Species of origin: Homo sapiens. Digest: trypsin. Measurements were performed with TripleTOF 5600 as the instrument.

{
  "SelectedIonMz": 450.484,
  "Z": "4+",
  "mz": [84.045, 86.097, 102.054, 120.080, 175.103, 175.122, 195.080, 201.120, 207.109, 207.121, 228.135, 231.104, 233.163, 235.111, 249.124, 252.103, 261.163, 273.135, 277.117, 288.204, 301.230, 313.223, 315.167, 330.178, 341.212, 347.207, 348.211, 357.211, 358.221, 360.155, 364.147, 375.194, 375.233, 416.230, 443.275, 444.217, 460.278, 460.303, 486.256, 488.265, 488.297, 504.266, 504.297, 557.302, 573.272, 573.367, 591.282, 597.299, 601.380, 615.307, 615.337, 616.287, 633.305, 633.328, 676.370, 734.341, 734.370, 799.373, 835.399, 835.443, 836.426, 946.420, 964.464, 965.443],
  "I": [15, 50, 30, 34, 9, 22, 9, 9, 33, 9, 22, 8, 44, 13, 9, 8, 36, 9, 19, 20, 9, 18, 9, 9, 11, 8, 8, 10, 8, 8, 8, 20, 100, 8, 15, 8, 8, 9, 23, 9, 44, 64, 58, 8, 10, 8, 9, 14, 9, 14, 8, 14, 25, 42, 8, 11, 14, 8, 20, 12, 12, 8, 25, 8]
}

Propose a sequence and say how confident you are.
LFIGGLSFETTEESLR
Confidence: very strong, 99%

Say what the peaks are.
imm. E-H2O	84.045
imm. L/I	86.097
imm. F	120.080
y_1	175.122
internal-IGG	228.135
a_2	233.163
internal-SF	235.111
b_2	261.163
y_2	288.204
internal-GGLS	315.167
y_3	375.233
b_5	488.297
y_10-NH3^2	591.282
b_6	601.380
y_5-H2O	615.307
y_5-NH3	616.287
y_5	633.328
y_6	734.370
y_7	835.399
y_8	964.464

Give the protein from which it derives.
Heterogeneous nuclear ribonucleoproteins A2/B1 (HNRNPA2B1, P22626), residues 23 to 38.

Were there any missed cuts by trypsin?
Missed cleavages: none.